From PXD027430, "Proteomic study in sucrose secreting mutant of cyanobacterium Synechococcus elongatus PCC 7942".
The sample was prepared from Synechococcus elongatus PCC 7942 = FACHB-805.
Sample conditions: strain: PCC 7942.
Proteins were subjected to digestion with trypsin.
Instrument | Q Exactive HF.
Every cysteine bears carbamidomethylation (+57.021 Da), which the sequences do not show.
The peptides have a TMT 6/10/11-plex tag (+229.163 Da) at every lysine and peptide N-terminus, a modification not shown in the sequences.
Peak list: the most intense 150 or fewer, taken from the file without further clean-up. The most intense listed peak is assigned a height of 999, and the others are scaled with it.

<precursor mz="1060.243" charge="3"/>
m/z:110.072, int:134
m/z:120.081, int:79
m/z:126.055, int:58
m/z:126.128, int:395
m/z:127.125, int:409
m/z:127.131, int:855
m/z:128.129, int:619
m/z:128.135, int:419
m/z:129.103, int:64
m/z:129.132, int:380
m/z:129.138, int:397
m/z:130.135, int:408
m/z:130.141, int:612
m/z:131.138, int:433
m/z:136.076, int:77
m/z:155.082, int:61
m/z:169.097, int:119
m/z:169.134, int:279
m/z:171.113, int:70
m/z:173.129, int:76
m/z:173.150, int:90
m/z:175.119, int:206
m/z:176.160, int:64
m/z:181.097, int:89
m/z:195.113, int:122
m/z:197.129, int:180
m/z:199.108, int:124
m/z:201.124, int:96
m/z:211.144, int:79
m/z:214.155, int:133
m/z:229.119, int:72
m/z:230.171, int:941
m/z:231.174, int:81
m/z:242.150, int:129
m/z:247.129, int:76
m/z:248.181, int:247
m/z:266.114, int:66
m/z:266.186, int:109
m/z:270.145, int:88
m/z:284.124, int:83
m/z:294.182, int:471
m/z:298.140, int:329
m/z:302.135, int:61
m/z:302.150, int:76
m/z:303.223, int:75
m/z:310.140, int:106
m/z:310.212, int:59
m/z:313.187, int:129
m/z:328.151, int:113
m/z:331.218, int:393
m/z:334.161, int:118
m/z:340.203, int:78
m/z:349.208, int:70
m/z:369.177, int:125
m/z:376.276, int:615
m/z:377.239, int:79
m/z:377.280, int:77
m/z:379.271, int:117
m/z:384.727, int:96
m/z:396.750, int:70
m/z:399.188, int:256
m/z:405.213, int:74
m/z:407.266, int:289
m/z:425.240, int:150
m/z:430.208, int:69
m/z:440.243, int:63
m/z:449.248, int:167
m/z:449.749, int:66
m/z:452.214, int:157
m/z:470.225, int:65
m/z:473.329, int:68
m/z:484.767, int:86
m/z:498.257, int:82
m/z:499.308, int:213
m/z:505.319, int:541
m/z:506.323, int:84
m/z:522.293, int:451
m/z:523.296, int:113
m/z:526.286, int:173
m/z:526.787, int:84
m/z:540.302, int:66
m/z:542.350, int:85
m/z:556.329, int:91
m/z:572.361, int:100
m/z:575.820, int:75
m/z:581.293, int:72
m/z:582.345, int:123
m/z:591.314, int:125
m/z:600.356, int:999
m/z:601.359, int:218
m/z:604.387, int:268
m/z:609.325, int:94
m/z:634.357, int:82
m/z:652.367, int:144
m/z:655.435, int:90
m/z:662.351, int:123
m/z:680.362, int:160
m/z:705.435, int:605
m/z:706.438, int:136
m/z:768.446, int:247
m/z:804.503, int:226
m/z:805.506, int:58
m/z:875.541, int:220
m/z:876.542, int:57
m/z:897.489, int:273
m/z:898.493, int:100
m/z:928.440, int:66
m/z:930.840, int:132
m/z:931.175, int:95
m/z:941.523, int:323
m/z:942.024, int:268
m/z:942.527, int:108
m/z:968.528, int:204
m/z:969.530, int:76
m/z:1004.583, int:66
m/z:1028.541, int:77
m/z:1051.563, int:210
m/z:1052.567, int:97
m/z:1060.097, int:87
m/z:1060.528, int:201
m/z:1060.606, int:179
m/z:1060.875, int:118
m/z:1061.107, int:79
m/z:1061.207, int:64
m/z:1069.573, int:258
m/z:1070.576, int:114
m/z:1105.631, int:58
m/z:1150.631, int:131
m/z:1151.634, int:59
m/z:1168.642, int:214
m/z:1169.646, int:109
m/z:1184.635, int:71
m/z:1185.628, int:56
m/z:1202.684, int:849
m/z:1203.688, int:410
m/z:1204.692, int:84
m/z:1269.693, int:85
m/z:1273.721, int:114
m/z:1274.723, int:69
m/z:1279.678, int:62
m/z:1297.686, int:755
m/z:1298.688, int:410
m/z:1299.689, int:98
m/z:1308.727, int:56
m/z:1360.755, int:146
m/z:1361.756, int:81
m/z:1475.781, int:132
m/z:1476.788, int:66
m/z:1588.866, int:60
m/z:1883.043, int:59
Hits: {"TPATPAEATVEPPVLDSAPTEAVTVEK": "99%"}
Chemical formula: C135[13C]8H234N30[15N]2O48 | Theoretical neutral mass: 3177.7062 Da | Bonds covered: 22 of 26 | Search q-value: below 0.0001 | Organism: Synechococcus elongatus | Observed mass: 3177.707 Da | Order not shown by the fragments: P2-A3, P5-A6, P12-V14
Assignments: [(126.13, "reporter"), (127.13, "reporter"), (127.13, "reporter"), (128.13, "reporter"), (128.14, "reporter"), (129.13, "reporter"), (129.14, "reporter"), (130.14, "reporter"), (130.14, "reporter"), (131.14, "reporter"), (169.10, "internal PA"), (169.13, "internal PV-CO"), (171.11, "internal AV"), (173.13, "internal TV-CO"), (181.10, "internal TP-H2O"), (195.11, "internal PP"), (197.13, "internal PV"), (199.11, "internal TP"), (201.12, "internal TV"), (229.12, "internal VE"), (230.17, "tag ion"), (231.17, "tag ion 13C"), (270.15, "internal PAT"), (284.12, "internal EAT-H2O"), (294.18, "y3-NH3++"), (298.14, "internal PAE"), (302.14, "internal EAT"), (303.22, "a1"), (310.14, "internal PTE-H2O"), (310.21, "internal PVL"), (328.15, "internal PTE"), (331.22, "b1"), (369.18, "internal PAEA"), (376.28, "y1"), (377.28, "y1 13C"), (399.19, "internal TPAE"), (407.27, "internal PPVL"), (425.24, "internal PVLD"), (470.23, "internal PAEAT"), (498.26, "internal PTEAV"), (499.31, "b3"), (505.32, "y2"), (506.32, "y2 13C"), (522.29, "internal PPVLD"), (523.30, "internal PPVLD 13C"), (572.36, "a4"), (582.35, "b4-H2O"), (600.36, "b4"), (601.36, "b4 13C"), (604.39, "y3"), (609.33, "internal PPVLDS"), (705.44, "y4"), (706.44, "y4 13C"), (768.45, "b6"), (804.50, "y5"), (805.51, "y5 13C"), (875.54, "y6"), (876.54, "y6 13C"), (897.49, "b7"), (898.49, "b7 13C"), (941.52, "y16++"), (942.02, "y16++ 13C"), (942.53, "y16++ 13C2"), (968.53, "b8"), (969.53, "b8 13C"), (1004.58, "y7"), (1051.56, "b9-H2O"), (1052.57, "b9-H2O 13C"), (1069.57, "b9"), (1070.58, "b9 13C"), (1105.63, "y8"), (1150.63, "b10-H2O"), (1151.63, "b10-H2O 13C"), (1168.64, "b10"), (1169.65, "b10 13C"), (1202.68, "y9"), (1203.69, "y9 13C"), (1204.69, "y9 13C2"), (1269.69, "a11"), (1273.72, "y10"), (1274.72, "y10 13C"), (1279.68, "b11-H2O"), (1297.69, "b11"), (1298.69, "b11 13C"), (1299.69, "b11 13C2"), (1360.76, "y11"), (1361.76, "y11 13C"), (1475.78, "y12"), (1476.79, "y12 13C"), (1588.87, "y13")]